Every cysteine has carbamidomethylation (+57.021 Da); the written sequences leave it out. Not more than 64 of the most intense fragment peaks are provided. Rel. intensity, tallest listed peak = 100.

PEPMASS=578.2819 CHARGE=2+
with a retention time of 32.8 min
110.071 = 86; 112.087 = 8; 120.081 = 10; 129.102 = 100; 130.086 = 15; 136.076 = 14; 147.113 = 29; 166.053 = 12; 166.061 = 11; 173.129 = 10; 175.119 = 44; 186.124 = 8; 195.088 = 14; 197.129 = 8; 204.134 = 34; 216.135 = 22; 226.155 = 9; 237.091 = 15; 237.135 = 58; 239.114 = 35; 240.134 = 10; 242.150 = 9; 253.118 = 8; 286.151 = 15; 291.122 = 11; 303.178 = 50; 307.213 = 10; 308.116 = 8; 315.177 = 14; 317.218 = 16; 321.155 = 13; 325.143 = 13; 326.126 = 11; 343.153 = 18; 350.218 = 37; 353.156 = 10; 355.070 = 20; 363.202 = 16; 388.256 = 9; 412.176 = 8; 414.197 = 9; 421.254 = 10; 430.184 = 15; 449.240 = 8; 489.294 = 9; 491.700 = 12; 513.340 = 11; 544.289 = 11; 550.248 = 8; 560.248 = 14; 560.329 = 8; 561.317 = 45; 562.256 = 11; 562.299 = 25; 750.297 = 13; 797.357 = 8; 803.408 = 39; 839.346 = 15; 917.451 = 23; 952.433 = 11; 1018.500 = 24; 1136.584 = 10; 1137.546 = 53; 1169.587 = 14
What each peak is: {"147.113": "y1 +K", "204.134": "y2 +G", "317.218": "y3 +L", "388.256": "y4 +A", "803.408": "y8", "917.451": "y9 +N", "1018.500": "y10 +T", "239.114": "b2 +HT", "353.156": "b3 +N", "839.346": "b8", "952.433": "b9 +L", "129.102": "y1-18", "130.086": "y1-17", "186.124": "y2-18", "750.297": "b7-18", "242.150": "int. ALG", "110.071": "imm. H"}
Proposed sequence: HTNPCGTALGK, confident
Theoretical neutral mass: 1154.5502 Da
Share of listed intensity explained: 38%
Observed mass: 1154.549 Da

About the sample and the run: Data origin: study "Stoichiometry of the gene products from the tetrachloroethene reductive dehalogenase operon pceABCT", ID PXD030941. Peptides were generated by digestion with trypsin. Acquisition instrument: Orbitrap Exploris 480.